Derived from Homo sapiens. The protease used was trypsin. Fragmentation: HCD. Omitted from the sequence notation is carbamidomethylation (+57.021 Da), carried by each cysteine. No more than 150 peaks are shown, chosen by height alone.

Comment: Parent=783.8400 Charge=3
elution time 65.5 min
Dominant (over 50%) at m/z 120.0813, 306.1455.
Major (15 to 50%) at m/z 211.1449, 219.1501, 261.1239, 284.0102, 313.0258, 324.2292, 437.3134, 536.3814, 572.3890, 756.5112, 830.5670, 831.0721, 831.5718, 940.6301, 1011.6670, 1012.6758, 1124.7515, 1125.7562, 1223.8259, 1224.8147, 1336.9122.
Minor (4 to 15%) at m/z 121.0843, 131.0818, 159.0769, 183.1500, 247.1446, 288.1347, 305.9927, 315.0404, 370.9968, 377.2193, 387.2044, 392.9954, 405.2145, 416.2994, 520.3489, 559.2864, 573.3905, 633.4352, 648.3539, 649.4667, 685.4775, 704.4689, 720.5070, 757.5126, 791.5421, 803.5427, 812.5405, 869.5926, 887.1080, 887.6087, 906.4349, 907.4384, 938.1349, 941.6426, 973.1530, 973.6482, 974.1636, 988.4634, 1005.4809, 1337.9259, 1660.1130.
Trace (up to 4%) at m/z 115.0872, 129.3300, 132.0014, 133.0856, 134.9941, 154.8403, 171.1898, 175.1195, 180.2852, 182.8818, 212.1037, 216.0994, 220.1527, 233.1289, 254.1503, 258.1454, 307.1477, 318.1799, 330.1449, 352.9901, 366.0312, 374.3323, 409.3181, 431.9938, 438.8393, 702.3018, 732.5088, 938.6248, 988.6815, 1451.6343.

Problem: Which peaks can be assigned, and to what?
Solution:
416.2994 → y3
572.3890 → y5
685.4775 → y6
756.5112 → y7
869.5926 → y8
940.6301 → y9
1011.6670 → y10
1124.7515 → y11
1223.8259 → y12
1336.9122 → y13
1660.1130 → y16
830.5670 → y16^2
887.1080 → y17^2
973.1530 → y19^2
159.0769 → b2
306.1455 → b3
405.2145 → b4
288.1347 → b3-H2O
387.2044 → b4-H2O
559.2864 → b6-H2O
131.0818 → a2
377.2193 → a4
183.1500 → int LP-CO
211.1449 → int LP
219.1501 → int FV-CO
247.1446 → int FV
318.1799 → int AFV
324.2292 → int LPL
437.3134 → int LPLL
536.3814 → int PLLLV
649.4667 → int PLLLVL
120.0813 → imm(F)
121.0843 → imm(F)+i
220.1527 → int FV-CO+i
307.1477 → b3+i
573.3905 → y5+i
757.5126 → y7+i
831.0721 → y16^2+i
831.5718 → y16^2+2i
887.6087 → y17^2+i
973.6482 → y19^2+i
1012.6758 → y10+i
1125.7562 → y11+i
1337.9259 → y13+i

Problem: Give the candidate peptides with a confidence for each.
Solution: SAFVATLPLLLVLAALALGVLRK, 0.99

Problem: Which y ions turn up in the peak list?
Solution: y3, y5, y6, y7, y8, y9, y10, y11, y12, y13, y16, y17 and y19.